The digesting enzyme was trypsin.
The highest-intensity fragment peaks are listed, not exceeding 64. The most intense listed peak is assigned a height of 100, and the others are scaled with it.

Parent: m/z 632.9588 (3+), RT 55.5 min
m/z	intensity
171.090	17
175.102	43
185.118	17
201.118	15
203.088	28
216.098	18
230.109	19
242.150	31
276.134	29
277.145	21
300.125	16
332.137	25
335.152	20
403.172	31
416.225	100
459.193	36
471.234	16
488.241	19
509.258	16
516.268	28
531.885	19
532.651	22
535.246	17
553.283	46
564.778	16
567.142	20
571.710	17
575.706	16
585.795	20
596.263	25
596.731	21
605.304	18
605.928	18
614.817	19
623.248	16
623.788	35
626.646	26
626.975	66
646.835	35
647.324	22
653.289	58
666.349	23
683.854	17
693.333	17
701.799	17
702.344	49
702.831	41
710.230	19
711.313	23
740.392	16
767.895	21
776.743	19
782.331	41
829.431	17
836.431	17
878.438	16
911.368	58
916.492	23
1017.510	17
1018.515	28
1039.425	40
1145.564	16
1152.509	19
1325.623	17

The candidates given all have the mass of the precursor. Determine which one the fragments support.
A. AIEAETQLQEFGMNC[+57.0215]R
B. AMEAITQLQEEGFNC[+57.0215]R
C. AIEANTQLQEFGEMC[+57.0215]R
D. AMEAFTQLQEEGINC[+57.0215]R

B: AMEAITQLQEEGFNC[+57.0215]R. Matched b and y ions: 1 for A, 9 for B, 1 for C and 4 for D.

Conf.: secure, 99%
Fragment ions:
mz,ion
335.152,y2
596.263,y4
653.289,y5
782.331,y6
911.368,y7
1039.425,y8
1152.509,y9
203.088,b2
403.172,b4